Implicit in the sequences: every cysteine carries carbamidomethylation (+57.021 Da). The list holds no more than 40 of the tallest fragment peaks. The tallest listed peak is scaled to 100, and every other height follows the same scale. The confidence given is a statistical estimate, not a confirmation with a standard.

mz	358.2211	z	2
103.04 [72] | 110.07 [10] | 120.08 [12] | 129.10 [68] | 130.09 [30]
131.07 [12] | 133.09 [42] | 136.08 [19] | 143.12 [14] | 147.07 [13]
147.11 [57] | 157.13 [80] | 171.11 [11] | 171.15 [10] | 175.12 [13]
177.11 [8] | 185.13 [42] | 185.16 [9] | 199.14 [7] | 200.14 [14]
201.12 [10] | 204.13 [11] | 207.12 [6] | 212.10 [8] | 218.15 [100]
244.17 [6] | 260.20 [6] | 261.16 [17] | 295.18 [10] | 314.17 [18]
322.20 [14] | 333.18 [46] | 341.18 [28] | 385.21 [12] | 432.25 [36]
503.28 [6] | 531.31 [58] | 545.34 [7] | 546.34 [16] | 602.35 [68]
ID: LAVVDAK, confident
PTMs: none | Monoisotopic mass: 714.4276 Da | Error: +0.1 ppm | Bonds covered: 6 of 6 | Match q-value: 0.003 | Precursor neutral mass: 714.428 Da | Residues the ladder does not order: none
Interpreted peaks: 129.10 [y1-H2O] | 130.09 [y1-NH3] | 143.12 [internal AV-CO] | 147.11 [y1] | 157.13 [a2] | 171.11 [internal AV] | 171.15 [internal VV-CO] | 185.13 [b2] | 199.14 [internal VV] | 200.14 [y2-H2O] | 201.12 [y2-NH3] | 218.15 [y2] | 314.17 [internal VVD] | 333.18 [y3] | 385.21 [internal AVVD] | 432.25 [y4] | 531.31 [y5] | 602.35 [y6]

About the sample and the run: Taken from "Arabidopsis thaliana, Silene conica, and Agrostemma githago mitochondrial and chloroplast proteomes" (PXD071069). The study asks how loss of mitochondrial tRNA and ribosomal protein genes has reshaped the mitochondrial translation machinery, by comparing proteomes of purified mitochondria, purified chloroplasts and total leaf tissue across flowering plants with different mitochondrial gene content. Two biological replicates were taken per species and sample type. This subset holds the Arabidopsis thaliana purified chloroplast replicates. Recorded for this sample: organism: Arabidopsis thaliana; strain: Col-0; material: purified chloroplasts from rosette leaves; time: about 9 weeks after sowing; medium: potting mix, short day (10 h light); extract: PreOmics iST lysis, S-trap tryptic digest. Digested with trypsin. Spectra from Q Exactive HF, fragmentation method HCD.